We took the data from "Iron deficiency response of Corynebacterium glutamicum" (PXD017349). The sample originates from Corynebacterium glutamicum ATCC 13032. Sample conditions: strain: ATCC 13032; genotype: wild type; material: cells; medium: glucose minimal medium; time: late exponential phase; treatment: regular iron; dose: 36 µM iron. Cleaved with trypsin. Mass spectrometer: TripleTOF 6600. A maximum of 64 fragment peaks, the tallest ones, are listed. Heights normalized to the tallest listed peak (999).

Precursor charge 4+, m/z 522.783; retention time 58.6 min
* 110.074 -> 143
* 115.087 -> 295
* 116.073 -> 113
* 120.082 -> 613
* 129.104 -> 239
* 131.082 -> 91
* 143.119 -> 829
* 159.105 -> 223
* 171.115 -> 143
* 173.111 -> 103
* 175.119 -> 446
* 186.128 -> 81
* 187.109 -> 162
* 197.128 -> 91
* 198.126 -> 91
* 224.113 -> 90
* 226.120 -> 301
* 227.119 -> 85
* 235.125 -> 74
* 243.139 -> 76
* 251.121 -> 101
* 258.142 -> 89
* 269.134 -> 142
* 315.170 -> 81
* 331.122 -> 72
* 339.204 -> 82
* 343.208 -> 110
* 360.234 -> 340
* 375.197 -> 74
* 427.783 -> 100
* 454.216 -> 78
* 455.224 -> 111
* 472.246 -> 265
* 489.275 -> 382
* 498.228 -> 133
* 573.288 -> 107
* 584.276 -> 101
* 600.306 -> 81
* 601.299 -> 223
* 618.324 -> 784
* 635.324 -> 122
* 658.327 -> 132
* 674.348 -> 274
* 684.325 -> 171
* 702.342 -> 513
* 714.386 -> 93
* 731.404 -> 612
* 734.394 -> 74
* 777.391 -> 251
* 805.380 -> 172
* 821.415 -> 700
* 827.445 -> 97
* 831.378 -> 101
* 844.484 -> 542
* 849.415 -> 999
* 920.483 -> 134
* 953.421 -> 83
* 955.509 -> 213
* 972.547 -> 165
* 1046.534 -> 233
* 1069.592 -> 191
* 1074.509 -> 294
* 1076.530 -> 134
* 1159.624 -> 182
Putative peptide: AVSVERETFPQLLEEGKR
Estimated confidence: firm
Cleavages seen: 10 of 17 | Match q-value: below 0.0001 | Species: Corynebacterium glutamicum | Precursor neutral mass: 2087.103 Da | Stretches of unproven order: A1-V2, V4-F9, G16-K17
Ions assigned:
  120.082 imm(F)
  143.119 a(2)
  171.115 b(2)
  175.119 y(1)
  187.109 int. VS
  226.120 int. PQ
  258.142 b(3)
  339.204 b(4)-H2O
  343.208 y(3)-NH3
  360.234 y(3)
  472.246 y(4)-NH3
  489.275 y(4)
  600.306 y(5)-H2O
  601.299 y(5)-NH3
  618.324 y(5)
  714.386 y(6)-NH3
  731.404 y(6)
  844.484 y(7)
  955.509 y(8)-NH3
  972.547 y(8)
  1069.592 y(9)